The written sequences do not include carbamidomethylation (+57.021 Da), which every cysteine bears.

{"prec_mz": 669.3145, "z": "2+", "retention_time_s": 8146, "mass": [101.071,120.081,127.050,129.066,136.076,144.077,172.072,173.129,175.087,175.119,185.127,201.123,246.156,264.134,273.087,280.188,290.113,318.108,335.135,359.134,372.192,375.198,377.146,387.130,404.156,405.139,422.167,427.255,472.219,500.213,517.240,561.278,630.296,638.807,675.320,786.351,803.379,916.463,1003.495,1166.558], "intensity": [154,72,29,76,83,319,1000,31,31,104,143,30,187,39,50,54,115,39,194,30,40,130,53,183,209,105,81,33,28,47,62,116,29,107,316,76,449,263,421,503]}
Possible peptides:
1. [+43.0058]-QYSLQNWEAR - 99%
Calculated monoisotopic mass: 1336.6160 Da
Error: -1.2 ppm
Matched intensity: 81%
From protein: Glutathione synthetase (GSS, P48637)
Location: 274-283
Organism: Homo sapiens
Precursor neutral mass: 1336.614 Da
Stretches of unproven order: none
Annotated peaks:
m/z 172.072: b1
m/z 1166.558: y9
m/z 803.379: y6
m/z 1003.495: y8
m/z 144.077: a1
m/z 675.320: y5
m/z 916.463: y7
m/z 404.156: b3-H2O
m/z 335.135: b2
m/z 246.156: y2
m/z 101.071: imm(Q)
m/z 375.198: y3
m/z 561.278: y4
m/z 405.139: b3-NH3
m/z 175.119: y1
m/z 136.076: imm(Y)
m/z 422.167: b3
m/z 786.351: y6-NH3
m/z 517.240: b4-H2O
m/z 318.108: b2-NH3
m/z 173.129: internal SL-CO
m/z 201.123: internal SL

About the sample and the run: The biological source of the sample is Homo sapiens. Conditions of this sample: material: cells; strain: 143B.TK- and its rho0 derivative (mixed); method: SILAC labelling, Q Exactive; silac mix: rho0 cells versus parental 143B.TK- cells. Digestion protease: trypsin. Dissociation method: HCD.